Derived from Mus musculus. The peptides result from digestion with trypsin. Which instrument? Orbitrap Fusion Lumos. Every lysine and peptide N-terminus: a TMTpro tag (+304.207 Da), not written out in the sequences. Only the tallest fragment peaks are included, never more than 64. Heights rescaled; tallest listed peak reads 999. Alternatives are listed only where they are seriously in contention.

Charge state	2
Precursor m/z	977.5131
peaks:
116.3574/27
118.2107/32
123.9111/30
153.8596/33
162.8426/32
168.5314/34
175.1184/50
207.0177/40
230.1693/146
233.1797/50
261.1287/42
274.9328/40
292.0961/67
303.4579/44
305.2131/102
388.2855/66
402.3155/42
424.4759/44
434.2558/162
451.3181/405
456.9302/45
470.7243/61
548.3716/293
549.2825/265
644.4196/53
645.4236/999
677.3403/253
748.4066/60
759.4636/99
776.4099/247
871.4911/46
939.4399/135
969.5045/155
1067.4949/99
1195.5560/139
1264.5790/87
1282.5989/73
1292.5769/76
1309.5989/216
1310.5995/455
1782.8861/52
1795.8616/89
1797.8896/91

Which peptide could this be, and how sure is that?
1. EDQVM(diox)QQNPPK [very likely]

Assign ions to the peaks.
292.0961 int(M(diox)Q), 305.2131 cleaved tag, 434.2558 b1, 451.3181 y1, 548.3716 y2, 549.2825 b2, 645.4236 y3, 677.3403 b3, 759.4636 y4, 776.4099 b4, 939.4399 b5, 1067.4949 b6, 1195.5560 b7, 1292.5769 b8-17, 1309.5989 b8